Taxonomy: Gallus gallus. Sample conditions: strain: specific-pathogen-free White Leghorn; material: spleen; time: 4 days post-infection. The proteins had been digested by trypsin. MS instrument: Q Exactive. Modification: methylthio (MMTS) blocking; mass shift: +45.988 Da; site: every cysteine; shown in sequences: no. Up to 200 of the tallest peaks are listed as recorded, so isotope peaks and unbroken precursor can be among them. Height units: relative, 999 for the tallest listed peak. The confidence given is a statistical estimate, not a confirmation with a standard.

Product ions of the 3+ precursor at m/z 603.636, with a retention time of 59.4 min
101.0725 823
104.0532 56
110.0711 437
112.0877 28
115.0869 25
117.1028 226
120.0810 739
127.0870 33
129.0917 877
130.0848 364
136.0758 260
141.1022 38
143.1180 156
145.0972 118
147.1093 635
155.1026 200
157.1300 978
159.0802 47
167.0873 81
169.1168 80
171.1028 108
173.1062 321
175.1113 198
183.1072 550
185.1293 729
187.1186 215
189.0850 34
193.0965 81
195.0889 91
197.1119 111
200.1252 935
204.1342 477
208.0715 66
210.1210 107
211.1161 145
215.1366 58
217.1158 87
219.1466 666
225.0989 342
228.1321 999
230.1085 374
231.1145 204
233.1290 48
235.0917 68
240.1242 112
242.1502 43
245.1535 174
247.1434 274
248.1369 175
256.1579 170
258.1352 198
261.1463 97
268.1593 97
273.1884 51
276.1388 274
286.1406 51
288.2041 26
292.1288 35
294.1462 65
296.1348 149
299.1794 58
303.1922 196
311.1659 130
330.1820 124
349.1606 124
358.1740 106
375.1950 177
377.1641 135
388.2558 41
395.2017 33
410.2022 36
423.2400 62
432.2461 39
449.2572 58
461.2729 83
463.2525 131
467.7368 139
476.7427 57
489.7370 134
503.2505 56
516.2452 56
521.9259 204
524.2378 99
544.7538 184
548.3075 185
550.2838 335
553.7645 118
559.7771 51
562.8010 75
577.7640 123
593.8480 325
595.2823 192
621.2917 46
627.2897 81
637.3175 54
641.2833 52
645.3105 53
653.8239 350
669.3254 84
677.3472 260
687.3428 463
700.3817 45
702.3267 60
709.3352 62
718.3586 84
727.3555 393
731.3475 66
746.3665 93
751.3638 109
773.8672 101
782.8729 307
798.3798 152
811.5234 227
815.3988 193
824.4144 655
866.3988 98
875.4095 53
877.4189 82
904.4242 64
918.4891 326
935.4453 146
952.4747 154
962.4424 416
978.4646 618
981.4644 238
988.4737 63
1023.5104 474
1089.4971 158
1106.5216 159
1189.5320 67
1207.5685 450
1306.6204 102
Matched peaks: b3 = 228.13, a2 = 101.07, imm. F = 120.08, y8 = 978.46, y6 = 687.34, y10 = 1207.57, imm. H = 110.07, y12++ = 727.36, y1-NH3 = 130.08, y11++ = 653.82, y5 = 550.28, y13-NH3++ = 782.87, imm. Y = 136.08, y7 = 815.40, y10-H2O++ = 595.28, y9-H2O++ = 544.75, y9 = 1106.52, y9-NH3 = 1089.50, y7-NH3 = 798.38, y8++ = 489.74, y4 = 463.25, y9++ = 553.76, b3-H2O = 210.12, y12-H2O++ = 718.36, y6-H2O = 669.33, y11-NH3++ = 645.31
Matches:
1. GAVQFVTQYQHSSTQK, near certain, 99%
Bond coverage: 10 of 15